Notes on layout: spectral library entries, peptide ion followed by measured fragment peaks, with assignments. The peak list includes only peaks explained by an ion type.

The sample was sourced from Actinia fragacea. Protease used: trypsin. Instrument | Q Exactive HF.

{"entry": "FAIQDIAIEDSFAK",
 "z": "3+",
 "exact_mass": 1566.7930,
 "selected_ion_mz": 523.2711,
 "mz": [101.071, 102.055, 120.081, 129.102, 130.086, 147.112, 157.133, 185.128, 191.117, 200.139, 201.123, 215.138, 218.149, 219.112, 235.107, 242.149, 243.133, 244.092, 306.143, 313.186, 314.097, 332.106, 332.196, 340.149, 350.133, 357.175, 365.216, 405.203, 421.170, 428.212, 452.248, 460.254, 557.269, 558.255, 567.274, 575.281, 660.370, 678.305, 688.361, 696.317, 809.401, 880.438],
 "y": [10, 15, 99, 24, 10, 27, 33, 15, 19, 14, 22, 13, 28, 38, 5, 13, 10, 23, 6, 6, 14, 6, 22, 8, 6, 40, 14, 6, 5, 13, 35, 12, 8, 10, 48, 62, 6, 21, 9, 100, 46, 37],
 "label": ["immonium Q", "immonium E", "immonium F", "y1-H2O+", "y1-NH3+", "y1+", "int AI-CO", "int AI", "a2+", "y2-H2O+", "y2-NH3+", "int IE-CO", "y2+", "b2+", "int SF", "int IQ", "int IE", "int QD", "int SFA", "int AIQ", "int EDS-H2O", "int EDS", "b3+", "y6-NH3++", "int DSF", "int IQD", "y3+", "y7++", "int DSFA", "int AIQD", "y4+", "b4+", "b5-H2O+", "b5-NH3+", "y5+", "b5+", "a6+", "y6-H2O+", "b6+", "y6+", "y7+", "y8+"]}
ID confidence: 99%

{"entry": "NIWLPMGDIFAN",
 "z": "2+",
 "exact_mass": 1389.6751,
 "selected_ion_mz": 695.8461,
 "mz": [104.053, 116.034, 120.081, 133.060, 159.091, 187.071, 191.117, 200.139, 201.105, 201.122, 204.097, 219.112, 228.134, 229.100, 229.118, 233.164, 261.159, 272.175, 286.121, 286.139, 300.170, 304.094, 332.195, 334.137, 351.164, 386.217, 397.185, 401.147, 414.212, 417.177, 433.206, 464.248, 510.269, 514.231, 527.295, 624.347, 661.298, 846.378, 847.366, 864.386, 910.413, 927.436, 959.458, 960.448, 977.474, 1012.521, 1040.521],
 "y": [5, 4, 90, 99, 78, 35, 11, 84, 7, 3, 50, 15, 69, 9, 2, 3, 6, 12, 8, 7, 9, 4, 2, 4, 12, 4, 5, 92, 100, 2, 3, 3, 5, 37, 34, 4, 19, 3, 8, 26, 2, 13, 4, 3, 4, 2, 10],
 "label": ["immonium M", "y1-NH3+", "immonium F", "y1+", "immonium W", "y2-NH3+", "int FA-CO", "a2+", "int PM-CO", "int DI-CO", "y2+", "int FA", "b2+", "int PM", "int DI", "int IF-CO", "int IF", "int IW-CO", "int PMG", "int GDI", "int IW", "int MGD", "int IFA", "y3-NH3+", "y3+", "a3+", "b3-NH3+", "int PMGD", "b3+", "int MGDI", "int GDIF", "y4+", "b4-NH3+", "int PMGDI", "b4+", "b5+", "int PMGDIF", "y8-H2O+", "y8-NH3+", "y8+", "b8-NH3+", "b8+", "y9-H2O+", "y9-NH3+", "y9+", "a9+", "b9+"]}
ID confidence: 99%

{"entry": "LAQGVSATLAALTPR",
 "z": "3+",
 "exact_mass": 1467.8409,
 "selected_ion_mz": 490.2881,
 "mz": [101.071, 157.133, 175.118, 185.128, 255.145, 258.144, 272.171, 313.184, 370.207, 373.219, 468.290, 469.278, 486.302, 538.295, 539.327, 556.307, 557.339, 628.376, 710.381, 728.389, 741.456, 842.506, 982.568],
 "y": [14, 35, 41, 35, 29, 10, 30, 6, 6, 70, 18, 17, 74, 6, 8, 7, 100, 90, 25, 12, 16, 8, 7],
 "label": ["immonium Q", "a2+", "y1+", "b2+", "y2-NH3+", "int VSA", "y2+", "b3+", "b4+", "y3+", "y4-H2O+", "b5+", "y4+", "b6-H2O+", "y5-H2O+", "b6+", "y5+", "y6+", "b8-H2O+", "b8+", "y7+", "y8+", "y10-H2O+"]}
ID confidence: 99%

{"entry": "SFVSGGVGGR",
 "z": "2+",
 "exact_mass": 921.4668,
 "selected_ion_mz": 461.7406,
 "mz": [112.087, 120.081, 157.107, 158.092, 159.112, 175.119, 187.107, 202.081, 207.112, 232.140, 235.107, 271.139, 272.135, 289.161, 301.150, 316.166, 334.175, 388.228, 403.197, 445.251, 502.271, 571.292, 572.277, 589.303, 670.362, 688.371],
 "y": [1, 15, 1, 4, 4, 8, 6, 2, 100, 1, 59, 1, 5, 6, 3, 1, 5, 2, 1, 8, 30, 2, 3, 95, 3, 56],
 "label": ["immonium R-NH3", "immonium F", "y1-H2O+", "y1-NH3+", "int VS-CO", "y1+", "int VS", "int SGG", "a2+", "y2+", "b2+", "int GGVG", "y3-NH3+", "y3+", "int VSGG", "b3-H2O+", "b3+", "y4+", "b4-H2O+", "y5+", "y6+", "y7-H2O+", "y7-NH3+", "y7+", "y8-H2O+", "y8+"]}
ID confidence: 99%

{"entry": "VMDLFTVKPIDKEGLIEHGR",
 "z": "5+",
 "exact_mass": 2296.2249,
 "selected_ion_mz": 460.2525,
 "mz": [102.055, 104.053, 110.071, 120.081, 173.128, 175.118, 183.112, 183.148, 185.103, 201.123, 203.120, 211.143, 219.079, 221.127, 228.170, 229.117, 231.113, 232.140, 233.164, 240.618, 244.128, 247.074, 249.123, 261.159, 300.153, 306.166, 326.170, 344.195, 346.142, 360.157, 362.205, 369.198, 376.185, 391.217, 446.732, 454.264, 455.245, 455.738, 477.233, 497.945, 498.240, 519.787, 564.650, 577.296, 583.307, 611.323, 613.673, 633.841, 651.367, 673.361, 682.367, 689.709, 724.406, 737.406, 746.413, 781.428, 795.946, 846.471, 910.469, 920.004, 1038.562, 1153.590, 1363.727],
 "y": [4, 63, 13, 79, 19, 9, 8, 12, 9, 100, 53, 5, 9, 12, 12, 25, 16, 14, 13, 4, 5, 31, 14, 6, 3, 8, 9, 4, 7, 10, 4, 34, 5, 6, 6, 14, 15, 5, 5, 17, 43, 13, 17, 14, 5, 38, 37, 7, 6, 8, 96, 12, 7, 4, 30, 43, 8, 12, 25, 6, 8, 10, 8],
 "label": ["immonium E", "immonium M", "immonium H", "immonium F", "int TV-CO", "y1+", "int TV-H2O", "int PI-CO", "y3++", "int TV", "a2+", "int PI", "int MD-CO", "int FT-CO", "int VK", "int DL", "b2+", "y2+", "int LF-CO", "y4-H2O++", "int DK", "int MD", "int FT", "int LF", "int EGL", "y5++", "int PID", "int LFT-H2O", "b3+", "int MDL", "int LFT", "y3+", "int DLF", "y7++", "y8-H2O++", "int KPID", "y12+++", "y8++", "int DLFT", "y13+++", "y4+", "y9++", "y15+++", "y10++", "int PIDKE", "y5+", "y16+++", "y11++", "y17+++", "y12-H2O++", "y12++", "y18+++", "y6+", "y13-H2O++", "y13++", "y7+", "y14++", "y15++", "y8+", "y16++", "y9+", "y10+", "y12+"]}
ID confidence: 99%